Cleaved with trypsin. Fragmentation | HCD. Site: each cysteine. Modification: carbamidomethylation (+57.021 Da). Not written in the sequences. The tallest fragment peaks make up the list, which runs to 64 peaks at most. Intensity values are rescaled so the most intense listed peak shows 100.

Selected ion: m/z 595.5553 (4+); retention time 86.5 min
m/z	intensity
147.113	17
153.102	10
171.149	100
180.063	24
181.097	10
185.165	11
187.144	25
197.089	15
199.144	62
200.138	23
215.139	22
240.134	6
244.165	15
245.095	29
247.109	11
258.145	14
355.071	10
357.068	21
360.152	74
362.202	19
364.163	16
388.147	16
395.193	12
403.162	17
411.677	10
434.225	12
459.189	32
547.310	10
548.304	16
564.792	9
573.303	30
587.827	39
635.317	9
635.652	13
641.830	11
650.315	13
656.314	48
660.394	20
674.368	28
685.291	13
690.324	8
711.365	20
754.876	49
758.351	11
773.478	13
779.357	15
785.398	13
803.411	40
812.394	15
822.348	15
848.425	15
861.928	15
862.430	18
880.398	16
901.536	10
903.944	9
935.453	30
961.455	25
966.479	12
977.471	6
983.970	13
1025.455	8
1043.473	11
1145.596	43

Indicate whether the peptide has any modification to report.
Yes. Modification list: oxidation on M6.

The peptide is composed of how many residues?
Length: 21 residues.

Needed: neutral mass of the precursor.
Neutral mass = 4 × (m/z − 1.00728) = 2378.192 Da.

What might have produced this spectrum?
VVITPM(+15.99)VDPEHPLSHYSVSQK
Confidence: very strong
Alternative assignments: nothing close

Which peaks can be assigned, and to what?
- 147.113: y1
- 362.202: y3
- 548.304: y5
- 711.365: y6
- 848.425: y7
- 935.453: y8
- 1145.596: y10
- 573.303: y10++
- 641.830: y11++
- 754.876: y13++
- 812.394: y14++
- 861.928: y15++
- 983.970: y17++
- 656.314: y17+++
- 199.144: b2
- 258.145: y2-NH3
- 564.792: y10-NH3++
- 171.149: a2
- 364.163: int(PEH)
- 459.189: int(PM(+15.99)VD)
- 685.291: int(PM(+15.99)VDPE)
- 862.430: y15++ 13C

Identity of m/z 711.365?
The signal at m/z 711.365 is annotated y6: the last 6 residues (YSVSQK), charge 1+.